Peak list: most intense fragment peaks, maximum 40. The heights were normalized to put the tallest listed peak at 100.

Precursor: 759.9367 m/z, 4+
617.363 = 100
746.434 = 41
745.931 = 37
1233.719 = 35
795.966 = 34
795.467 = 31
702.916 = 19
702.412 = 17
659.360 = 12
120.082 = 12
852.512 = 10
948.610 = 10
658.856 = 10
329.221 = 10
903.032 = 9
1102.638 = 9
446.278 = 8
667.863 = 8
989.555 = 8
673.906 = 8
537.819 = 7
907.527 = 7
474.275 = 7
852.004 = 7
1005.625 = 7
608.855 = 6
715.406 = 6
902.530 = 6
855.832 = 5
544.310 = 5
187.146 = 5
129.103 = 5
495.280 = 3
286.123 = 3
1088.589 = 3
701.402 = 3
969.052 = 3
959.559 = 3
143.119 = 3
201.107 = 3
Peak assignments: 948.61: y8; 1005.63: y9; 1233.72: y11; 617.36: y11^2; 673.91: y12^2; 702.41: y13^2; 745.93: y14^2; 795.47: y15^2; 852.00: y16^2; 902.53: y17^2; 474.28: b5; 989.56: b10; 495.28: b10^2; 1102.64: b11; 667.86: b13^2; 129.10: y1-18; 608.86: y11-17^2; 658.86: b13-18^2; 659.36: b13-17^2; 715.41: b14-18^2; 143.12: a2; 446.28: a5; 286.12: int(PMG); 120.08: immonium F; 702.92: y13^2 iso1; 746.43: y14^2 iso1; 795.97: y15^2 iso1; 852.51: y16^2 iso1; 903.03: y17^2 iso1
Leading candidate: LGFGVSQTKAIMTLVSGIPMGPPRLPLQK, probability 90%
Calculated monoisotopic mass: 3035.7028 Da
Share of listed intensity explained: 90%
Protein match: N-acetylneuraminate lyase (NPL, Q9BXD5)
Residues: 259-287
Protein's organism: Homo sapiens
Neutral mass: 3035.718 Da
Order not fixed by the main ion series: L1-V5, S6-A10, P19-M20, P22-K29

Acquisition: Biological source: Homo sapiens. Proteolytic enzyme: trypsin. Note that fragmentation was by HCD.